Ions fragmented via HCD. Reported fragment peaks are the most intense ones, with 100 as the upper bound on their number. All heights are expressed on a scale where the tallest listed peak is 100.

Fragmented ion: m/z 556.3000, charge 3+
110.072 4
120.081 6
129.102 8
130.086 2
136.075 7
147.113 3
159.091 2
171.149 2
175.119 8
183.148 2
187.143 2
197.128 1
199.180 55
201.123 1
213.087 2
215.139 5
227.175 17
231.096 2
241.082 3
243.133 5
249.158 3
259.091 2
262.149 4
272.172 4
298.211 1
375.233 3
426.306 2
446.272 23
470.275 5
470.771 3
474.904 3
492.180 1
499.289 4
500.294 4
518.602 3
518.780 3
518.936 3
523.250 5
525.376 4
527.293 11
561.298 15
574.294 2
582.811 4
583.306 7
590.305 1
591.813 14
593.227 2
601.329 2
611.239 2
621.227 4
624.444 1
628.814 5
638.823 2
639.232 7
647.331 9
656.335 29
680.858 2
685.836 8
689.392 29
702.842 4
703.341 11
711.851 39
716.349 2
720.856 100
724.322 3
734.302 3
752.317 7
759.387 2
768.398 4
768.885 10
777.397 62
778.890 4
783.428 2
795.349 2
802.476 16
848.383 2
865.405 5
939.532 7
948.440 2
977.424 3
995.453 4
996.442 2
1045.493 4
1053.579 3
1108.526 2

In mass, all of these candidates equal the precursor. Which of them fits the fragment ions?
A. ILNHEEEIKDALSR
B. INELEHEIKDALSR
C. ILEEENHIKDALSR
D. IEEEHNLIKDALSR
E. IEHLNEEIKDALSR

The peptide is ILEEENHIKDALSR (C). Matched b and y ions by option: 11 for A, 9 for B, 17 for C, 11 for D and 10 for E.

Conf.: 90%
Interpreted peaks: immonium H (110.072), y1 (175.119), a2 (199.180), int(LS) (201.123), int(LE-CO) (215.139), b2 (227.175), int(EE-CO) (231.096), int(EE-H2O) (241.082), int(LE) (243.133), int(EE) (259.091), y2 (262.149), y3 (375.233), y4 (446.272), y8²⁺ (470.275), y13³⁺ (518.602), y9-NH3²⁺ (518.780), y13³⁺+i (518.936), y9²⁺ (527.293), y5 (561.298), y10-H2O²⁺ (582.811), y10-NH3²⁺ (583.306), y10²⁺ (591.813), y11-H2O²⁺ (647.331), y11²⁺ (656.335), y6 (689.392), y12-H2O²⁺ (711.851), y12²⁺ (720.856), y13-H2O²⁺ (768.398), y13-NH3²⁺ (768.885), y13²⁺ (777.397), y7 (802.476), b7-NH3 (848.383), b7 (865.405), y8 (939.532), y9 (1053.579)